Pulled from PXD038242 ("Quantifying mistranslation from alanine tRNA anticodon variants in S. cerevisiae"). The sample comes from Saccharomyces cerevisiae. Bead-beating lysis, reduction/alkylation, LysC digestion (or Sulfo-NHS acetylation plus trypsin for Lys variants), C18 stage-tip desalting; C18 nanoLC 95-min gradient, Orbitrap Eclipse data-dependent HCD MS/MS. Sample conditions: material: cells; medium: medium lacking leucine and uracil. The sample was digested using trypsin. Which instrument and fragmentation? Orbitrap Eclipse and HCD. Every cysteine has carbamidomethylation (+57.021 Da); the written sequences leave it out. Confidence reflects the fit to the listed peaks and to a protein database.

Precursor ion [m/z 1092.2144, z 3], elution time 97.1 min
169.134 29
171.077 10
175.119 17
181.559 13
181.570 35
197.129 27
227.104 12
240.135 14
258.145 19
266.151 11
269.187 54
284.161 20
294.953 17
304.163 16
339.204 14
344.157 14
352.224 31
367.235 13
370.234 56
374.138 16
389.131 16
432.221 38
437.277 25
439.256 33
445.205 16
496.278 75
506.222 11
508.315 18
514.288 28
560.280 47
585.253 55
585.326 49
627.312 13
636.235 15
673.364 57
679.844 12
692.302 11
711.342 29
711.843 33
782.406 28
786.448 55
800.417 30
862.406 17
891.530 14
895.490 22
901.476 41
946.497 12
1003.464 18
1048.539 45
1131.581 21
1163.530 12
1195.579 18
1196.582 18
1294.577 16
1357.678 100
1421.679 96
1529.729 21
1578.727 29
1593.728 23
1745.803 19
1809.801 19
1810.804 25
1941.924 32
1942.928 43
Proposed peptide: GLLTSGAQ(deam)SLVSK(ac)PVSEGDPEMFDILQQER
Reliability: likely, 80%
Competing matches: GLLTSGAQSLVSK(ac)PVSEGDPEMFDILQQER via the M+1 peak, unlikely, 10%
The extra dalton could be deamidation or an isotope peak.
Taxon: Saccharomyces cerevisiae
Measured neutral mass: 3273.621 Da
Fragment assignments (top candidate):
169.134 29 unassigned
171.077 10 unassigned
175.119 17 y1
181.559 13 unassigned
181.570 35 unassigned
197.129 27 unassigned
227.104 12 unassigned
240.135 14 unassigned
258.145 19 unassigned
266.151 11 unassigned
269.187 54 unassigned
284.161 20 unassigned
294.953 17 unassigned
304.163 16 y2
339.204 14 unassigned
344.157 14 unassigned
352.224 31 unassigned
367.235 13 b4-H2O
370.234 56 unassigned
374.138 16 unassigned
389.131 16 unassigned
432.221 38 y3
437.277 25 unassigned
439.256 33 unassigned
445.205 16 unassigned
496.278 75 unassigned
506.222 11 unassigned
508.315 18 unassigned
514.288 28 unassigned
560.280 47 y4
585.253 55 unassigned
585.326 49 unassigned
627.312 13 unassigned
636.235 15 unassigned
673.364 57 y5
679.844 12 unassigned
692.302 11 unassigned
711.342 29 unassigned
711.843 33 unassigned
782.406 28 unassigned
786.448 55 y6
800.417 30 unassigned
862.406 17 unassigned
891.530 14 unassigned
895.490 22 unassigned
901.476 41 y7
946.497 12 unassigned
1003.464 18 unassigned
1048.539 45 y8
1131.581 21 unassigned
1163.530 12 unassigned
1195.579 18 unassigned
1196.582 18 unassigned
1294.577 16 unassigned
1357.678 100 unassigned
1421.679 96 unassigned
1529.729 21 unassigned
1578.727 29 unassigned
1593.728 23 unassigned
1745.803 19 unassigned
1809.801 19 unassigned
1810.804 25 unassigned
1941.924 32 unassigned
1942.928 43 unassigned